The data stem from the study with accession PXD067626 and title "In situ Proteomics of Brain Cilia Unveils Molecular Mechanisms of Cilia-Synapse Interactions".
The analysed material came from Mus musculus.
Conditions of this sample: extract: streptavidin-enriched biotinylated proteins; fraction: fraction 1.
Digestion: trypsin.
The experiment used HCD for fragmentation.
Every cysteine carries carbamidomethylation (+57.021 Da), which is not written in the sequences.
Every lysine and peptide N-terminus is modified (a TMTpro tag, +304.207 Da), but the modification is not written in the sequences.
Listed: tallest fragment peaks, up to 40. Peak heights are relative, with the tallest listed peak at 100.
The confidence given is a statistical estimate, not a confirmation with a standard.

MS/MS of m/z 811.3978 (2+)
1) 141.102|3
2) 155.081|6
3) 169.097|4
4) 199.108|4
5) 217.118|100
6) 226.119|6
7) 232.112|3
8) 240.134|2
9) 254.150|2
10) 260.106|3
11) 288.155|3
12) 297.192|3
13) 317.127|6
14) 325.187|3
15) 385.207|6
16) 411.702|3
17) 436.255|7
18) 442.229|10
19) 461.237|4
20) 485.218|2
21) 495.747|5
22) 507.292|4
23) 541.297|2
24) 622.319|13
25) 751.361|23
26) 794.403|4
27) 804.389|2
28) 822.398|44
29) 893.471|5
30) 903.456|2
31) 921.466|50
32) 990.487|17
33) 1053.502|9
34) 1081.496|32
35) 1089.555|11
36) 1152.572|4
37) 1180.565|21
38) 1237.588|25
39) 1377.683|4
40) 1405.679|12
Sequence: MADEAVCVGPAPT 99%
Mods: only the fixed ones
Chemical formula: C62[13C]7H113N15[15N]2O23S2
Mass error: -0.1 ppm
Explained intensity: 90%
Bonds covered: 11 of 12
Taxon: Mus musculus
Peptide ends: one end was not made by the enzyme
Residues the ladder does not order: P12-T13
Ion assignments:
1) 141.102|3 internal PA-CO
2) 155.081|6 internal GP
3) 169.097|4 internal PA
4) 199.108|4 y2-H2O
5) 217.118|100 y2
6) 226.119|6 internal GPA
7) 232.112|3 internal VC-CO
8) 240.134|2 ?
9) 254.150|2 internal VGP
10) 260.106|3 internal VC
11) 288.155|3 y3
12) 297.192|3 ?
13) 317.127|6 internal CVG
14) 325.187|3 internal VGPA
15) 385.207|6 y4
16) 411.702|3 ?
17) 436.255|7 b1
18) 442.229|10 y5
19) 461.237|4 ?
20) 485.218|2 ?
21) 495.747|5 ?
22) 507.292|4 b2
23) 541.297|2 y6
24) 622.319|13 b3
25) 751.361|23 b4
26) 794.403|4 a5
27) 804.389|2 b5-H2O
28) 822.398|44 b5
29) 893.471|5 a6
30) 903.456|2 b6-H2O
31) 921.466|50 b6
32) 990.487|17 ?
33) 1053.502|9 a7
34) 1081.496|32 b7
35) 1089.555|11 ?
36) 1152.572|4 a8
37) 1180.565|21 b8
38) 1237.588|25 b9
39) 1377.683|4 a11
40) 1405.679|12 b11